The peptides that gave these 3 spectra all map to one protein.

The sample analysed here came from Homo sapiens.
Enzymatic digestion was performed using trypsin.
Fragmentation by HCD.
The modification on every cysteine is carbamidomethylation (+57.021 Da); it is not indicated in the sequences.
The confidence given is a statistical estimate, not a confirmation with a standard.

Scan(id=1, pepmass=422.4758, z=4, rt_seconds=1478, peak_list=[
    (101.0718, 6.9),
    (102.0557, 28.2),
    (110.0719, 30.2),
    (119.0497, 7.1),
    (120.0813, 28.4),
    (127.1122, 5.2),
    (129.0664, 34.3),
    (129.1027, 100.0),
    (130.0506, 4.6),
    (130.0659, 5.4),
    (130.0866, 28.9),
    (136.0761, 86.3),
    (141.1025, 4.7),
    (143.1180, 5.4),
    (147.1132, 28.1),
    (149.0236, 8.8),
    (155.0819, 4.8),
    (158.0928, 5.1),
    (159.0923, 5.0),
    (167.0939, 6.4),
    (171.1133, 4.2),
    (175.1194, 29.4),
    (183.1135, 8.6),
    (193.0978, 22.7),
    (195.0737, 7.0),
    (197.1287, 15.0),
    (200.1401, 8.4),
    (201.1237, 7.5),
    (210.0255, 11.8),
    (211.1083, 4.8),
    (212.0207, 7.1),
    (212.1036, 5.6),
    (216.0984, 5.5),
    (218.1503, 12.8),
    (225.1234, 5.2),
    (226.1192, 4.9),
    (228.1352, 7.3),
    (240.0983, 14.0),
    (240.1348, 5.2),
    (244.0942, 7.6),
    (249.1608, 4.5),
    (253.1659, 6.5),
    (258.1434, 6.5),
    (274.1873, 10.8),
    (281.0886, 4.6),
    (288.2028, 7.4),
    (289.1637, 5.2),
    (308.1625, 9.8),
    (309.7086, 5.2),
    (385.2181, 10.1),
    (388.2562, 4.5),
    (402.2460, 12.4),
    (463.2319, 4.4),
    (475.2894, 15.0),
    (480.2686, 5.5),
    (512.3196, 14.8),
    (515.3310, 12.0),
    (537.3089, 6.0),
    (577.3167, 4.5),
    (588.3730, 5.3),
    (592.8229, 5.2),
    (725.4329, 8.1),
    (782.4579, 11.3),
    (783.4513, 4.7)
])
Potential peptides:
1. EQLNEYKGHLSGLAK: 99%
What each peak is: 101.07 = Imm-Q, 102.06 = a1, 110.07 = Imm-H, 129.10 = y1-H2O, 130.09 = y1-NH3, 136.08 = Imm-Y, 147.11 = y1, 200.14 = y2-H2O, 201.12 = y2-NH3, 218.15 = y2, 240.10 = b2-H2O, 240.13 = internal LSG-H2O, 258.14 = internal LSG, 388.26 = y4, 475.29 = y5, 537.31 = y10++, 588.37 = y6, 592.82 = y11-H2O++, 725.43 = y7, 782.46 = y8

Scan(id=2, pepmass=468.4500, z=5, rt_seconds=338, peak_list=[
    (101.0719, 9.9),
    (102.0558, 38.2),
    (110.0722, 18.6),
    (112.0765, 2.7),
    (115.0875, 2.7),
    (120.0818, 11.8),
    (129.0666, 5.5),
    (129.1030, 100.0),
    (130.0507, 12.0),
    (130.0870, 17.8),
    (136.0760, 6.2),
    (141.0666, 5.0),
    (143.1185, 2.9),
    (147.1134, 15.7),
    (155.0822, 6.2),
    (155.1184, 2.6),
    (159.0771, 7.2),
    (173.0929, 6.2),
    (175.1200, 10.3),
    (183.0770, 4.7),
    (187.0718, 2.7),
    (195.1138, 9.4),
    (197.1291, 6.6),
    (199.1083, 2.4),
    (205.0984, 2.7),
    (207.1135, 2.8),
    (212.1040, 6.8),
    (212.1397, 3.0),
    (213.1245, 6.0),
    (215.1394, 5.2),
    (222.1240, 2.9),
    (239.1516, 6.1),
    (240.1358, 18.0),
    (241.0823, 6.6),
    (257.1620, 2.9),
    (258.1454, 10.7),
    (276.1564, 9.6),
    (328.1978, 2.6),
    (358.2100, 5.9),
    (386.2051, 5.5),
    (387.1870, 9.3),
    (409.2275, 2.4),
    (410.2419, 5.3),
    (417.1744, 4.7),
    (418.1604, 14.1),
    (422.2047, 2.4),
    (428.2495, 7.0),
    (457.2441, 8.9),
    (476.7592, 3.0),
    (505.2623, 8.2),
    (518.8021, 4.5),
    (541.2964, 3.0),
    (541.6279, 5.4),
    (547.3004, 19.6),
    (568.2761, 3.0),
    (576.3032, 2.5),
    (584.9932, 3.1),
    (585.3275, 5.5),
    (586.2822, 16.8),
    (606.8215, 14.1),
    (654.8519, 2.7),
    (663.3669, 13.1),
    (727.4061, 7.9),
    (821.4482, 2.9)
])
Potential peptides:
1. KQAEEIGEKLHRTELATQEK: 90%
What each peak is: 101.07 = Imm-Q, 102.06 = Imm-E, 110.07 = Imm-H, 129.10 = y1-H2O, 130.09 = y1-NH3, 147.11 = y1, 239.15 = b2-H2O, 240.14 = b2-NH3, 257.16 = b2, 258.15 = y2-H2O, 276.16 = y2, 328.20 = b3, 386.21 = y3-H2O, 387.19 = y3-NH3, 428.25 = internal IGEK, 457.24 = b4, 505.26 = y4, 547.30 = y14+++, 568.28 = b5-H2O, 576.30 = y5, 584.99 = y15+++, 585.33 = y15+++ isotope, 586.28 = b5, 606.82 = y10++, 654.85 = y11-NH3++, 663.37 = y11++, 727.41 = y12++

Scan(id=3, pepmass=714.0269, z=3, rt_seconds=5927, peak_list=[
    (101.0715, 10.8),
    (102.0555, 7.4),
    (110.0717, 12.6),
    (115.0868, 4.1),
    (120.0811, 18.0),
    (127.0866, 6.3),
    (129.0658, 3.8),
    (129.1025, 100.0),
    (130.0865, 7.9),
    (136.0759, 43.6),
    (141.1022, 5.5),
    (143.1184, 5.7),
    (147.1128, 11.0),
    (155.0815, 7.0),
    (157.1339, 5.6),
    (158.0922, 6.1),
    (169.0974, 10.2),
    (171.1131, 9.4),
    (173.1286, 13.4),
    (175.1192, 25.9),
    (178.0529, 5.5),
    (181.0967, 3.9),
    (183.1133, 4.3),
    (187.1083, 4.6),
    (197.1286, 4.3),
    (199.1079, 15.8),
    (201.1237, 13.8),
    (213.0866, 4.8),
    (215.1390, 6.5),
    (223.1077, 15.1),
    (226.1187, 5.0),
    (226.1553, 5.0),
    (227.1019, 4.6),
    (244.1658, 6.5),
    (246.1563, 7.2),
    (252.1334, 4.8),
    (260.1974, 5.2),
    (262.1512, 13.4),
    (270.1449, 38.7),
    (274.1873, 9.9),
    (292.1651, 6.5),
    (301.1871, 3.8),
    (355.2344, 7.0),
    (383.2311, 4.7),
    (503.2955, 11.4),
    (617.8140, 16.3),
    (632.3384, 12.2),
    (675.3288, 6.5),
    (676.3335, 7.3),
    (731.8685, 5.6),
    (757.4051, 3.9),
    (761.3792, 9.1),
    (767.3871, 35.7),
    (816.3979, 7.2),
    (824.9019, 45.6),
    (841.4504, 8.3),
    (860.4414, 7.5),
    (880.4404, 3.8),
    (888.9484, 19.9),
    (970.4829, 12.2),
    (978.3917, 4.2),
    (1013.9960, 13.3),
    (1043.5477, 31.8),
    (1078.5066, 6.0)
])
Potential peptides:
1. ISYKDALDRSMVEEGTGLR: 99%
What each peak is: 102.06 = Imm-E, 136.08 = Imm-Y, 143.12 = internal GL-CO, 158.09 = y1-NH3, 171.11 = internal GL, 173.13 = a2, 175.12 = y1, 183.11 = b2-H2O, 201.12 = b2, 292.17 = internal YK, 503.30 = y5, 617.81 = y11++, 632.34 = y6, 675.33 = y12++, 676.33 = y18+++, 731.87 = y13++, 761.38 = y7, 767.39 = y14++, 824.90 = y15++, 860.44 = y8, 880.44 = y16-NH3++, 888.95 = y16++, 970.48 = y17++, 1014.00 = y18++

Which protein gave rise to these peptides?
Plectin (PLEC, Q15149).